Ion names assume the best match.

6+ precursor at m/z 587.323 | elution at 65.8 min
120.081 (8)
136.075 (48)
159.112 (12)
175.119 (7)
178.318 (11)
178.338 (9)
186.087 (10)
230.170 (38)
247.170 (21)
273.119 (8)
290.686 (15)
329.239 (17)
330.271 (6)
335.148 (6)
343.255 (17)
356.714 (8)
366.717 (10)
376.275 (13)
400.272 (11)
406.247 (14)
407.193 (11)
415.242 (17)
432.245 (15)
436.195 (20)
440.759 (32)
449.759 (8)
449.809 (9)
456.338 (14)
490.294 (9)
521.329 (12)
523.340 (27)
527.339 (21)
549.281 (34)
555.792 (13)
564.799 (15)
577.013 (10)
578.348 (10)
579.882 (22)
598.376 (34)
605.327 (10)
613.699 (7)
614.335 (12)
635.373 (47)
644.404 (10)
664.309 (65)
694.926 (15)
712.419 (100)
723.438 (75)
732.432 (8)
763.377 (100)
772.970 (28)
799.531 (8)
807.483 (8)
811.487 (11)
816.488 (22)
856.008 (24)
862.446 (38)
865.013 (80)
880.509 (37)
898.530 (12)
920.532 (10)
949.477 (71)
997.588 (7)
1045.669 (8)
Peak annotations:
| m/z | ion |
|---|---|
| 175.119 | y1 |
| 799.531 | y5 |
| 400.272 | y5^2+ |
| 449.809 | y6^2+ |
| 1045.669 | y7 |
| 523.340 | y7^2+ |
| 579.882 | y8^2+ |
| 644.404 | y9^2+ |
| 694.926 | y10^2+ |
| 723.438 | y11^2+ |
| 772.970 | y12^2+ |
| 816.488 | y13^2+ |
| 865.013 | y14^2+ |
| 577.013 | y14^3+ |
| 521.329 | b2 |
| 578.348 | b3 |
| 635.373 | b4 |
| 732.432 | b5 |
| 366.717 | b5^2+ |
| 415.242 | b6^2+ |
| 564.799 | b9^2+ |
| 614.335 | b10^2+ |
| 807.483 | y13-H2O^2+ |
| 856.008 | y14-H2O^2+ |
| 920.532 | y15-NH3^2+ |
| 555.792 | b9-H2O^2+ |
| 605.327 | b10-H2O^2+ |
| 330.271 | a1 |
| 186.087 | internal GQ |
| 273.119 | internal SGQ |
| 407.193 | internal PPPD |
| 120.081 | Imm-F |
| 136.075 | Imm-Y |
| 230.170 | intact tag |
Putative IDs: {"K(+229.16)YGGPPPDSVYSGQQPSVGTEIFVGK(+229.16)IPR": 0.95}
Monoisotopic mass: 3517.8975 Da; Cleavages seen: 18 of 28; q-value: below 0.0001; From protein: Heterogeneous nuclear ribonucleoprotein Q (SYNCRIP, O60506); Location: 143-171

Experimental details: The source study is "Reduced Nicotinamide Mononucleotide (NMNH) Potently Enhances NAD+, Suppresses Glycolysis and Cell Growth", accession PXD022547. Sample: Homo sapiens. Sample details: material: cultured cells. The digesting enzyme was trypsin. Fragmentation was carried out by HCD, with Orbitrap Fusion Lumos as the instrument.